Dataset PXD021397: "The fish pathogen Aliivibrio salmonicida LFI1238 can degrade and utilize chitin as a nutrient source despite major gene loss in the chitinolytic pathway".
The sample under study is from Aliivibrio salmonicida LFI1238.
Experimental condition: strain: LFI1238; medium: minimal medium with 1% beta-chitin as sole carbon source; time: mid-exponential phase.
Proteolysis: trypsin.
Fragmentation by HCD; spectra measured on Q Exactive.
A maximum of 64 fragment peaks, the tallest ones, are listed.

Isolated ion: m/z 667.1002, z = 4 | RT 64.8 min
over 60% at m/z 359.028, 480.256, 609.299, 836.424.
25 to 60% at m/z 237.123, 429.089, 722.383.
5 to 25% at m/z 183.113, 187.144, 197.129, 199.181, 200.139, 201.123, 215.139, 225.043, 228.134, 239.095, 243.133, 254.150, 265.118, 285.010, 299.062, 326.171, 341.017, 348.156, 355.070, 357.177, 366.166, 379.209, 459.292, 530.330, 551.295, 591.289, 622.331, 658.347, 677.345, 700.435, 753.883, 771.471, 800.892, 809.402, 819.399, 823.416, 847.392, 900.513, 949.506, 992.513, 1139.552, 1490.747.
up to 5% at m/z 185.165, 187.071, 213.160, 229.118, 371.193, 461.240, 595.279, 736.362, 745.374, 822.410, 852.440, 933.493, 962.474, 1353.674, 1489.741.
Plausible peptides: {"TYTIM(+15.99)GLVQHSLEQVINIETGFR": "90%"}
PTMs: oxidation on M5
Cleavages seen: 10 of 22
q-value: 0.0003
Source protein: Methyl-accepting chemotaxis protein (VSAL_II0170, B6EQF2)
Organism: Aliivibrio salmonicida
Measured neutral mass: 2664.372 Da
Residues the ladder does not order: T1-Y2, I4-E13, G21-R23
Fragment matches: 379.209 is y3; 480.256 is y4; 609.299 is y5; 722.383 is y6; 836.424 is y7; 949.506 is y8; 265.118 is b2; 366.166 is b3; 1489.741 is b13; 745.374 is b13²⁺; 809.402 is b14²⁺; 591.289 is y5-H2O; 819.399 is y7-NH3; 348.156 is b3-H2O; 461.240 is b4-H2O; 736.362 is b13-H2O²⁺; 800.892 is b14-NH3²⁺; 237.123 is a2; 183.113 is int. SL-H2O; 185.165 is int. LV-CO; 187.144 is int. TI-CO; 197.129 is int. TI-H2O; 200.139 is int. VQ-CO; 201.123 is int. SL; 213.160 is int. LV; 215.139 is int. TI; 228.134 is int. VQ; 243.133 is int. LE; 357.177 is int. EQV; 371.193 is int. LEQ; 1490.747 is b13+i